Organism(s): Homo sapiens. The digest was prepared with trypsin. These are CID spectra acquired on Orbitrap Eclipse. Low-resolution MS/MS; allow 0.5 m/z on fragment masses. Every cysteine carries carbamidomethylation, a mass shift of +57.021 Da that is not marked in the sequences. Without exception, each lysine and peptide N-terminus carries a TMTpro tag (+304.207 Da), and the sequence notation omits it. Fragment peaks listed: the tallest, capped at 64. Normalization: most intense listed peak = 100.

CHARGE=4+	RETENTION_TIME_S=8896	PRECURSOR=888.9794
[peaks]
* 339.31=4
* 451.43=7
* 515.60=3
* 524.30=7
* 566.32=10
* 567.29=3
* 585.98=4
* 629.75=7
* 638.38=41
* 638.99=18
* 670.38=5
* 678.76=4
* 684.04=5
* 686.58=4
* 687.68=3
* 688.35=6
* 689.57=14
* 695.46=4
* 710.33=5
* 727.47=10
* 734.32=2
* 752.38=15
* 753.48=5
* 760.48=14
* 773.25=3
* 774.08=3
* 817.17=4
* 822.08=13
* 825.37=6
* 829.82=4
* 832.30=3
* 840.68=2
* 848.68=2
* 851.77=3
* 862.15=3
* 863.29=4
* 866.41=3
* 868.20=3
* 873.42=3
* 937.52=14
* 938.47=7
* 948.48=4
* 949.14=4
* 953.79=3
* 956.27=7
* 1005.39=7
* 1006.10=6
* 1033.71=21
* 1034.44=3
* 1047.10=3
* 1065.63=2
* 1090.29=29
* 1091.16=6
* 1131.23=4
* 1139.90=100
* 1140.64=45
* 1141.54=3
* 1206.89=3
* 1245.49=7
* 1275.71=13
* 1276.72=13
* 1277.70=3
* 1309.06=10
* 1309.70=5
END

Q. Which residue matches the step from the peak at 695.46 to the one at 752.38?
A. The gap amounts to 56.92; the matching residue is glycine (G) at residue mass 57.02.

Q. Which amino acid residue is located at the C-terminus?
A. K, that is, lysine.

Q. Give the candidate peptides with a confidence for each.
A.
  SSCSLIAFNSDRPGVLGIVPLQGQGEDK (confident)

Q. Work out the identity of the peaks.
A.
566.32 → y2
695.46 → y3
752.38 → y4
937.52 → y6
1065.63 → y7
1275.71 → y9
638.38 → y9²⁺
956.27 → y16²⁺
822.08 → b12²⁺
948.48 → b15²⁺
1033.71 → b17²⁺
1090.29 → b18²⁺
1139.90 → b19²⁺
1309.06 → b22²⁺
567.29 → y2 13C
753.48 → y4 13C
938.47 → y6 13C

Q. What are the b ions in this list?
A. b12, b15, b17, b18, b19 and b22.

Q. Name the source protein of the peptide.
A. Coronin-7 (CORO7, P57737), residues 40 to 67.

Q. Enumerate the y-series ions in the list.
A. y2, y3, y4, y6, y7, y9 and y16.

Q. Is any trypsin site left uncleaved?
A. Missed sites: 0.